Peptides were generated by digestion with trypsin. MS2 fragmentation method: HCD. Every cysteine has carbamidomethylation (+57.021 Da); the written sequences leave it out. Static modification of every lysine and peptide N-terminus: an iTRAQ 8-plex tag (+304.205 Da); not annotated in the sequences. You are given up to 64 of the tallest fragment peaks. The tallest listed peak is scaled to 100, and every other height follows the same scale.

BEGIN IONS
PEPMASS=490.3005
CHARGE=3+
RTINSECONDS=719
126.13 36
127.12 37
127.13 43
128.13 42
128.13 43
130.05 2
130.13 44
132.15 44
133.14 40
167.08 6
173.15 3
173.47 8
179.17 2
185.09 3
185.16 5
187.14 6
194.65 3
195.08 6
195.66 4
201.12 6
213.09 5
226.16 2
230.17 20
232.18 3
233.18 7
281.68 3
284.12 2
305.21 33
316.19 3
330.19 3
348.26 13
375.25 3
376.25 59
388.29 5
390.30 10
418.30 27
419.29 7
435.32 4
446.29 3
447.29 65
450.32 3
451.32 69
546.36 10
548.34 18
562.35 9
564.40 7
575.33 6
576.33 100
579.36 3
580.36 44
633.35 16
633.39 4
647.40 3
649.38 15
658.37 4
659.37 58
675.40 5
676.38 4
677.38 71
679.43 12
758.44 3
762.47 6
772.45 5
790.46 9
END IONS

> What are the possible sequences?
AAETLVEK
Certainty: 99%

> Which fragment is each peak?
b3 at 576.33, b4 at 677.38, y1 at 451.32, b2 at 447.29, b1 at 376.25, b4-H2O at 659.37, y2 at 580.36, tag ion at 305.21, a3 at 548.34, a4 at 649.38, a1 at 348.26, y3 at 679.43, b5 at 790.46, y2-H2O at 562.35, a2 at 419.29, a5 at 762.47, b5-H2O at 772.45, y2-H2O²⁺ at 281.68, y1²⁺ at 226.16

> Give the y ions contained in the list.
y1, y2 and y3.

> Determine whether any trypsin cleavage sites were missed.
None.